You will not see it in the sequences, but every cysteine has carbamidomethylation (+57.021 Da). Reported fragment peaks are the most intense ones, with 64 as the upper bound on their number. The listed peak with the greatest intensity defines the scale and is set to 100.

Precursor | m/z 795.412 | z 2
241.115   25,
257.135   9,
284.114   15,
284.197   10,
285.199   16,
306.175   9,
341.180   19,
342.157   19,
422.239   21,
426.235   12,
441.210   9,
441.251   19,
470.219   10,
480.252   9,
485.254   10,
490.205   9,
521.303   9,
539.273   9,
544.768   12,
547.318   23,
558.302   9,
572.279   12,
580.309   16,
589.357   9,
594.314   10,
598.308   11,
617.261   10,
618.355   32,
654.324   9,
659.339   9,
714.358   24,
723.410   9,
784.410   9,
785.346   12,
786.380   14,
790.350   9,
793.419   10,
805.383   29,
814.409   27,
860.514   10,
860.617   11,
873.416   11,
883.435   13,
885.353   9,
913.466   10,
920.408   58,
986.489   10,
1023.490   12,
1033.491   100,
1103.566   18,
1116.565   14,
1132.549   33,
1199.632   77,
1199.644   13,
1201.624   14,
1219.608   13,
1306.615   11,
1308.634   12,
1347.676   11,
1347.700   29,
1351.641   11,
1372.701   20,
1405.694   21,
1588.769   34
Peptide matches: {"ALVSSVIDSFHITSN": "almost certain"}
PTMs: none
Chemical formula: C70H112N18O24
Monoisotopic mass: 1588.8097 Da
Backbone bonds with an ion: 7 of 14
Protein match: Collagen alpha-5(VI) chain (Col6a5, A6H584)
Protein positions: 2017-2031
Taxon: Mus musculus
Precursor neutral mass: 1588.809 Da
Peptide ends: one end was not made by the enzyme
Residues whose order the peaks leave open: A1-L2, S9-N15
Identified fragments: 1033.491 is y9, 920.408 is y8, 1132.549 is y10, 805.383 is y7, 1405.694 is y13, 1219.608 is y11, 1306.615 is y12, 284.197 is b3

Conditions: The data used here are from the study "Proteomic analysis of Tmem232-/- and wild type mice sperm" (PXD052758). Sample: Mus musculus. Experimental condition: material: sperm from caudal epididymis; time: 8 weeks old; multiplexed genotypes: Tmem232 knockout and wild type. Proteins were cut into peptides with trypsin. The spectra were recorded on timsTOF Pro. Fragments with a clear isotope pattern were recalculated as singly charged ions.